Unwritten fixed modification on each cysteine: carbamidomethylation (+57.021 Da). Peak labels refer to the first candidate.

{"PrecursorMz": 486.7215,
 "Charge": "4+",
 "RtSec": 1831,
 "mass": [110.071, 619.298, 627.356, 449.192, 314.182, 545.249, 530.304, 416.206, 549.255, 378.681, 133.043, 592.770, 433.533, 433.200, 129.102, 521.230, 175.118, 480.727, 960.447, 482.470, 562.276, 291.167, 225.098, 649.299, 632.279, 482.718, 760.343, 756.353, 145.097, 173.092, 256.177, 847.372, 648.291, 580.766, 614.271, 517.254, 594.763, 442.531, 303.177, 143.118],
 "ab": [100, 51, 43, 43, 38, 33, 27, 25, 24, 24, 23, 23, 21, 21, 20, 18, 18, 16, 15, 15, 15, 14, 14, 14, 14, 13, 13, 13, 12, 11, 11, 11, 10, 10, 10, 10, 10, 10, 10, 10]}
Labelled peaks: Imm-H at 110.07, Imm-C(cam) at 133.04, y1+ at 175.12, y3++ at 225.10, b2+ at 256.18, y6++ at 378.68, b3+ at 416.21, b11+++ at 442.53, y3+ at 449.19, y8++ at 480.73, p-NH3++++ at 482.47, p-NH3++++ isotope at 482.72, a4+ at 517.25, b9++ at 521.23, b4+ at 545.25, y9++ at 549.26, y4+ at 562.28, y10++ at 592.77, b10++ at 594.76, b5-H2O+ at 614.27, y5+ at 619.30, b5+ at 632.28, y11-NH3++ at 648.29, y6+ at 756.35, b6+ at 760.34, b7+ at 847.37, y8+ at 960.45
Likeliest peptide: RVCESQSHGFHGLCNR (near certain, 99%)
Calculated mass: 1942.8639 Da | Precursor mass error: -3.6 ppm | Share of listed intensity explained: 70% | Backbone bonds with an ion: 13 of 15 | Measured neutral mass: 1942.857 Da | Residues the ladder does not order: R1-V2, C14-N15

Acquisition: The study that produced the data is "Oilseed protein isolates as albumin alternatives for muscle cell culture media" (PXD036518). Conditions of this sample: organism: Glycine max; material: soybean protein isolate; extract: alkaline extraction, acid precipitation, soluble at pH 7.2, ultrafiltration 3 kDa. Digest: trypsin. Setup: Orbitrap Exploris 480, HCD.